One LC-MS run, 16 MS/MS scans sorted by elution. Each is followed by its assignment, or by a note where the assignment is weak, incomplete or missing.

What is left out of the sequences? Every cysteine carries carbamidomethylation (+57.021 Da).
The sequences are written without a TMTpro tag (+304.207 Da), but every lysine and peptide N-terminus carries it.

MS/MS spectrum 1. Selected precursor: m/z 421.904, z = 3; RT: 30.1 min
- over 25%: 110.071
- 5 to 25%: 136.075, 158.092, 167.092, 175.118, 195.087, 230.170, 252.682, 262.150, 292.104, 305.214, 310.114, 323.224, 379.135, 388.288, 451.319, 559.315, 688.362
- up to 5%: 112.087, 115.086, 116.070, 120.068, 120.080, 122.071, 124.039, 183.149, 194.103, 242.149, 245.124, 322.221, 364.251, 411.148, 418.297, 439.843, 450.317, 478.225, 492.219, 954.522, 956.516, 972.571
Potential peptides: {"RDPISESR": "probable, 90%"}
Backbone bonds with an ion: 4 of 7
Interpreted peaks: 175.118 -> y1 | 262.150 -> y2 | 478.225 -> y4 | 688.362 -> y6 | 158.092 -> y1-NH3 | 245.124 -> y2-NH3 | 559.315 -> b2-NH3 | 112.087 -> immonium R-NH3 | 305.214 -> whole tag

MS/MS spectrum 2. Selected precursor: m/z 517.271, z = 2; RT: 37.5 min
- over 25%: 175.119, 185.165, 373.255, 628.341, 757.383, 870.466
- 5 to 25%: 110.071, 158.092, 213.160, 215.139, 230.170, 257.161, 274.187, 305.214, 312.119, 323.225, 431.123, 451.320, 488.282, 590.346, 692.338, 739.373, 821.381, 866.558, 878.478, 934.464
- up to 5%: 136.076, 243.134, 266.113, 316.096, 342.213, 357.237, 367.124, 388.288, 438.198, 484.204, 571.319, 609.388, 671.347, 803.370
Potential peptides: unidentified

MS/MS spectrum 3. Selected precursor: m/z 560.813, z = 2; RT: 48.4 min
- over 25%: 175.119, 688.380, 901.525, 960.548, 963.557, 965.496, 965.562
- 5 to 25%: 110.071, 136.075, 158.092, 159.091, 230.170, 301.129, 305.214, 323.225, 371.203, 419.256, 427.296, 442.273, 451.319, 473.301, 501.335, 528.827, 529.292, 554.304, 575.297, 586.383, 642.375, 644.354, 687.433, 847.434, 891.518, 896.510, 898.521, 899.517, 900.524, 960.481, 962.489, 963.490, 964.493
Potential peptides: {"GGYQHVR": "uncertain, 40%"}
Interpreted peaks: 175.119 -> y1 | 419.256 -> b2 | 847.434 -> b5 | 158.092 -> y1-NH3 | 110.071 -> immonium H | 136.075 -> immonium Y | 305.214 -> whole tag

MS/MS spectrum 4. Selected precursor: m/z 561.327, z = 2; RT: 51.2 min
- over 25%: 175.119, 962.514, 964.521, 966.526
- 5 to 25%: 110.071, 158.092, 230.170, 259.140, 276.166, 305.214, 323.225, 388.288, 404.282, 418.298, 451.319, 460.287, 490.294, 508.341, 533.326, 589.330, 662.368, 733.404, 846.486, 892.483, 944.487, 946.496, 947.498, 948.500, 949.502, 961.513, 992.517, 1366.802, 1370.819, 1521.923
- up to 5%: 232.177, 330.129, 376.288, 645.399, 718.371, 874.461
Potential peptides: {"VEEAITR": "favoured, 80%", "VEEALTR": "outside chance, 15%"}
The sequence fits with Ile and with Leu.
Interpreted peaks (best match): 175.119 -> y1 | 276.166 -> y2 | 460.287 -> y4 | 589.330 -> y5 | 718.371 -> y6 | 404.282 -> b1 | 533.326 -> b2 | 662.368 -> b3 | 733.404 -> b4 | 846.486 -> b5 | 158.092 -> y1-NH3 | 259.140 -> y2-NH3 | 376.288 -> a1 | 330.129 -> int(EEA) | 305.214 -> whole tag

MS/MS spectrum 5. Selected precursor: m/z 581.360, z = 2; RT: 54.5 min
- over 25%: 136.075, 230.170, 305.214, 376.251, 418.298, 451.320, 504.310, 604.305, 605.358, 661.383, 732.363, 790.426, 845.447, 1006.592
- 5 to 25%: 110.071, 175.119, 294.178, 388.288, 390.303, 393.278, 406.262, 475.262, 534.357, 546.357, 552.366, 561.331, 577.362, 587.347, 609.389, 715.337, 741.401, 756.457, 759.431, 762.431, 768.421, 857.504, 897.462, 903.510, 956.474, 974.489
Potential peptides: no reliable match

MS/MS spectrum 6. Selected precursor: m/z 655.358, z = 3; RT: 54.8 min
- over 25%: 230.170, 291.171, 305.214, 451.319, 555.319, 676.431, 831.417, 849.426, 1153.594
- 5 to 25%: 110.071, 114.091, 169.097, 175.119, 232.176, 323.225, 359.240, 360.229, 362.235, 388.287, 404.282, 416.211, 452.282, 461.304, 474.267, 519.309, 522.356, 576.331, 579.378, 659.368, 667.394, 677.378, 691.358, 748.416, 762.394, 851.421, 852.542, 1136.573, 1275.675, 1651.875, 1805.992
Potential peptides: not identified

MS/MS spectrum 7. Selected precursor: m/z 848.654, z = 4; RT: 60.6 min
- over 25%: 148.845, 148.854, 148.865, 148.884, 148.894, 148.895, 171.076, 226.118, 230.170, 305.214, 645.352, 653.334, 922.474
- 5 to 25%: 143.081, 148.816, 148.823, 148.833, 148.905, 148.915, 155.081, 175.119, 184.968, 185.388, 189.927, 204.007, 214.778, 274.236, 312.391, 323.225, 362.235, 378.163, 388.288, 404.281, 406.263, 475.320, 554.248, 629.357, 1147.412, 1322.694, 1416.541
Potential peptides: no confident match

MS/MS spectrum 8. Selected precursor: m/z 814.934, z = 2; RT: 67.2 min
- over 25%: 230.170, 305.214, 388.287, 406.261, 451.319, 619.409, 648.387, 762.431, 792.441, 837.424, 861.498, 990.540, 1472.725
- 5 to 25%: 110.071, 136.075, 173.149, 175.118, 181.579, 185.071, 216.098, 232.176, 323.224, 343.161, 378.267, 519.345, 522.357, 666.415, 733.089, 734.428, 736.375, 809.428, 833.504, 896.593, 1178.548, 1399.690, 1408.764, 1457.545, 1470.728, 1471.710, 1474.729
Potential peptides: no confident match
Several fragments fit a peptide of similar m/z: TLENVEVNGEKPAK (3+), giving 451.319 -> y1 | 519.345 -> b2 | 522.357 -> y2 | 619.409 -> y3 | 648.387 -> b3 | 762.431 -> b4 | 861.498 -> b5 | 990.540 -> b6

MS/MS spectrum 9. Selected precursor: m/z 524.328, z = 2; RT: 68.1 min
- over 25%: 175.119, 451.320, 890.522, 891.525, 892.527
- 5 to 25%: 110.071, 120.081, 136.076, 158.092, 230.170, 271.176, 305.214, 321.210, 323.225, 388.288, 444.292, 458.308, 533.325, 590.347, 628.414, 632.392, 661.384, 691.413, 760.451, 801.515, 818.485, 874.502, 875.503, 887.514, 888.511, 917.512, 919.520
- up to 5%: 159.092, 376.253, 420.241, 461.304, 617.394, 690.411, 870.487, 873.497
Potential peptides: {"DILGGIR": "outside chance, 30%", "GVELGLR": "outside chance, 15%"}
The evidence is split between these peptides.
Interpreted peaks (best match): 175.119 -> y1 | 628.414 -> y6 | 420.241 -> b1 | 533.325 -> b2 | 760.451 -> b5 | 158.092 -> y1-NH3 | 271.176 -> y2-NH3 | 305.214 -> whole tag

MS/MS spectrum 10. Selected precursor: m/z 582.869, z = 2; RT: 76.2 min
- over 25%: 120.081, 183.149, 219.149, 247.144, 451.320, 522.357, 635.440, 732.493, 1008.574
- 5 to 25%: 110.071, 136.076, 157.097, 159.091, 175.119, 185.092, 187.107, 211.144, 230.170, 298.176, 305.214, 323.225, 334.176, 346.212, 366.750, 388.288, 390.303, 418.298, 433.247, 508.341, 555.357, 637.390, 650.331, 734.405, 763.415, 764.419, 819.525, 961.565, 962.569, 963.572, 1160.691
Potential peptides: unassigned

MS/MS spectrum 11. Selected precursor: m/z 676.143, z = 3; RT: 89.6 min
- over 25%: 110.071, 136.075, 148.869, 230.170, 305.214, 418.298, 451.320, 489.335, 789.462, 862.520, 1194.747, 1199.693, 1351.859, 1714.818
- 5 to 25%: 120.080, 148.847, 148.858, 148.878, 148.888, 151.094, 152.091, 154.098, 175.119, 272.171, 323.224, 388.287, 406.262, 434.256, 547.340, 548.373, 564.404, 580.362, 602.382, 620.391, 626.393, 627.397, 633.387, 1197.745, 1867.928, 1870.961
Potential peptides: no confident match

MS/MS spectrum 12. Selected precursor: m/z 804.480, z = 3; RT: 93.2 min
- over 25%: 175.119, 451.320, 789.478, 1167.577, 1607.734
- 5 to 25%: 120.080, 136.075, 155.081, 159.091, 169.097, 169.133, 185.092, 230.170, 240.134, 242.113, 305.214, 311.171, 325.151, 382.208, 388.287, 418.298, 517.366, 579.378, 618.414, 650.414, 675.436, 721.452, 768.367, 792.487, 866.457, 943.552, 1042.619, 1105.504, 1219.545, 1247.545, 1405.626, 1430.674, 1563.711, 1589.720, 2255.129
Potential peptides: not identified

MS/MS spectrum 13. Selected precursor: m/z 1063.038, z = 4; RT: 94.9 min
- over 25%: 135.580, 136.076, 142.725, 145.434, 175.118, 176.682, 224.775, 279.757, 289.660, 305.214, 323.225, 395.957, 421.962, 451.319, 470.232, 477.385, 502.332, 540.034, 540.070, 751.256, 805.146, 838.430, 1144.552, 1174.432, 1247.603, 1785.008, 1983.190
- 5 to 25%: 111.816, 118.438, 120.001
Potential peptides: no reliable match

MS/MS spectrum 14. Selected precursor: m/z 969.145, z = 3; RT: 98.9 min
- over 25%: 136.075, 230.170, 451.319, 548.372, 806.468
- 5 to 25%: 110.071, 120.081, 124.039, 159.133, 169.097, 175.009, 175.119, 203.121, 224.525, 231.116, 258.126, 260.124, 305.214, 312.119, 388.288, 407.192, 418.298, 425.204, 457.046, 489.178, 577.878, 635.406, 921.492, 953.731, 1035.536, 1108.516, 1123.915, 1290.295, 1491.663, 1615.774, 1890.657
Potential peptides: unknown

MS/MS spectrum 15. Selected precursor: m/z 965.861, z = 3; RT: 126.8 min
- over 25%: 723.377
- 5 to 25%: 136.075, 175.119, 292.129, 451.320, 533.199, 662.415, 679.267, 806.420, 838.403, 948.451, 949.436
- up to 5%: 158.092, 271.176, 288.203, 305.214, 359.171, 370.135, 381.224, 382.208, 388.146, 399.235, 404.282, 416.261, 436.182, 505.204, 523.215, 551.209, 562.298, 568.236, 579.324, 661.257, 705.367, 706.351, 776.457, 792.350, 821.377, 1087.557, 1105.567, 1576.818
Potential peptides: no peptide assigned

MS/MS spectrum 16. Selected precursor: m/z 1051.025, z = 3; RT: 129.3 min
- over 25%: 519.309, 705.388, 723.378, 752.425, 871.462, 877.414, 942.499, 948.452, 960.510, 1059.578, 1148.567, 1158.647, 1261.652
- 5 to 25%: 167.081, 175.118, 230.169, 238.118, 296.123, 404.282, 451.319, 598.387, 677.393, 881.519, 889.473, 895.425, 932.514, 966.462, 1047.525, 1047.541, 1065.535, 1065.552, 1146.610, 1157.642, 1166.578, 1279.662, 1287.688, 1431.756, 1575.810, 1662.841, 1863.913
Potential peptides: not identified

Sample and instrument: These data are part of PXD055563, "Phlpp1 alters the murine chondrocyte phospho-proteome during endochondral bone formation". Species sampled: Mus musculus. Sample conditions: material: chondrocytes; extract: total protein (unenriched); fraction: 04. The enzyme used for digestion was trypsin. For these measurements the instrument was Orbitrap Fusion Lumos.